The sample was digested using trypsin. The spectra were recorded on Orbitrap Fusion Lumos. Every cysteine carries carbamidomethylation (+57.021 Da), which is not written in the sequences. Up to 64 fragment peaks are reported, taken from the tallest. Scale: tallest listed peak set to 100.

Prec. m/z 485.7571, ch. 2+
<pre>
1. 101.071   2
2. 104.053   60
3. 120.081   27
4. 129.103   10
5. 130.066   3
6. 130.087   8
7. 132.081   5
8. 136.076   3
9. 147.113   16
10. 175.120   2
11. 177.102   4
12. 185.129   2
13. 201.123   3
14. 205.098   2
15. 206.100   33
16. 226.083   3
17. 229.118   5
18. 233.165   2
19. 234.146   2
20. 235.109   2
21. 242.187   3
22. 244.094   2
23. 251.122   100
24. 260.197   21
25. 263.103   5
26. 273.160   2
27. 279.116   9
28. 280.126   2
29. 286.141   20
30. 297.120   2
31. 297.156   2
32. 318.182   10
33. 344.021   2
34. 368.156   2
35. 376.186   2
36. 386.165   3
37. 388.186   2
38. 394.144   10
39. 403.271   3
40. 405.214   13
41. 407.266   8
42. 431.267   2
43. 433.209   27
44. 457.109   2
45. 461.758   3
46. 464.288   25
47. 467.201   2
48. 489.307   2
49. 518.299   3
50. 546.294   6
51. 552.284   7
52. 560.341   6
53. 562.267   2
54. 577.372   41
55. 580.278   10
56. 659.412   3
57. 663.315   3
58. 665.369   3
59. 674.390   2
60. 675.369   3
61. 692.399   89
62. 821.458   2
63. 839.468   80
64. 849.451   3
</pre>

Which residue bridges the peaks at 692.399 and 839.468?
Peak-to-peak difference 147.069; matches phenylalanine (F), residue mass 147.068.

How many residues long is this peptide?
The peptide is 8 residues long.

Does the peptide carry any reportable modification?
None.

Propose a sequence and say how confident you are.
MFDLGFIK (99%)

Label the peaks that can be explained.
{"104.05": "imm M", "120.08": "imm F", "129.10": "y1-H2O", "130.09": "y1-NH3", "147.11": "y1", "177.10": "internal GF-CO", "201.12": "internal DL-CO", "205.10": "internal GF", "229.12": "internal DL", "235.11": "internal FD-CO", "242.19": "y2-H2O", "251.12": "a2", "260.20": "y2", "263.10": "internal FD", "279.12": "b2", "286.14": "internal DLG", "318.18": "internal LGF", "376.19": "internal FDL", "394.14": "b3", "407.27": "y3", "431.27": "internal LGFI", "433.21": "internal FDLG", "464.29": "y4", "560.34": "y5-NH3", "577.37": "y5", "674.39": "y6-H2O", "675.37": "y6-NH3", "692.40": "y6", "821.46": "y7-H2O", "839.47": "y7"}

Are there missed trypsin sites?
No site was missed.

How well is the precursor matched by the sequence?
The calculated m/z comes out at 485.7570, for an error of +0.3 ppm.